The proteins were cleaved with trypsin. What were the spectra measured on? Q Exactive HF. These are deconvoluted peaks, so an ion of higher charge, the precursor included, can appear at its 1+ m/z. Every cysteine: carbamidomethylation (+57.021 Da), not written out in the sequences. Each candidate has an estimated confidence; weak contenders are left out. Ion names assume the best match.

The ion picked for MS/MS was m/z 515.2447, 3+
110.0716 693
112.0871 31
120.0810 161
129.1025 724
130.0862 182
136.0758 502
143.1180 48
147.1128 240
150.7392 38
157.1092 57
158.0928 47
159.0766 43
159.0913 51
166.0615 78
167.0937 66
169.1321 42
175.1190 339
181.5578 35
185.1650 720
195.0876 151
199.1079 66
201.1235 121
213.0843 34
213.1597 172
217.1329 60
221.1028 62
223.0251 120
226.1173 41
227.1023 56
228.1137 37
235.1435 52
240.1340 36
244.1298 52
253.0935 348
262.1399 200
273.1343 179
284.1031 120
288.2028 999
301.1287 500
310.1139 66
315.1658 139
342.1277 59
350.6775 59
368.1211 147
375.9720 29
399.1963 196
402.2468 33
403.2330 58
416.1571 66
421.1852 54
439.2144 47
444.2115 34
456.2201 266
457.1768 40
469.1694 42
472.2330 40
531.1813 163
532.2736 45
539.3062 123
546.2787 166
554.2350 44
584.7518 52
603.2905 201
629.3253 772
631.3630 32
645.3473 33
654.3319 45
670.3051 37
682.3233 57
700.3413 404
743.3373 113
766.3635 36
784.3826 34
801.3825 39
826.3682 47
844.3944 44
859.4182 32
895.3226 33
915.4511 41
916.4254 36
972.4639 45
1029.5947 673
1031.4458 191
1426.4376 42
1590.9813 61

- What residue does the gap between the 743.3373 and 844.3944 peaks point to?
  Taking the difference yields 101.0571, in agreement with threonine (T), residue mass 101.0477.

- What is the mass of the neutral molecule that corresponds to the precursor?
  The expression (m/z − 1.00728) × 3 evaluates to 1542.712 Da.

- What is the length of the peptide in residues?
  Residues: 13.

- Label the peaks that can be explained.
  110.0716: immonium H | 120.0810: immonium F | 129.1025: y1-H2O+ | 130.0862: y1-NH3+ | 136.0758: immonium Y | 147.1128: y1+ | 185.1650: a2+ | 213.1597: b2+ | 244.1298: y2-H2O+ | 262.1399: y2+ | 310.1139: GHD internal | 350.6775: y6++ | 368.1211: HDD internal | 399.1963: y3+ | 416.1571: YHD internal | 456.2201: y4+ | 469.1694: HDDT internal | 531.1813: YHDD internal | 554.2350: PFGHD internal | 584.7518: y10++ | 603.2905: y5+ | 682.3233: y6-H2O+ | 700.3413: y6+ | 743.3373: b6+ | 801.3825: y7+ | 826.3682: b7-H2O+ | 844.3944: b7+ | 916.4254: y8+ | 1031.4458: y9+

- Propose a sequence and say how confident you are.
  IVYHDDTPFGHDK
Match probability: 99%

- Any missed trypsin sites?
  No missed sites.

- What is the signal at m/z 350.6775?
  The peak at m/z 350.6775 is the ion y6++, which here means the last 6 residues (PFGHDK), charge 2+.

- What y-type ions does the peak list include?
  y1, y2, y3, y4, y5, y6, y7, y8, y9 and y10.

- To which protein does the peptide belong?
  Phosphoserine phosphatase (BJF96_g6895, A0AA45AKM8), residues 157 to 169.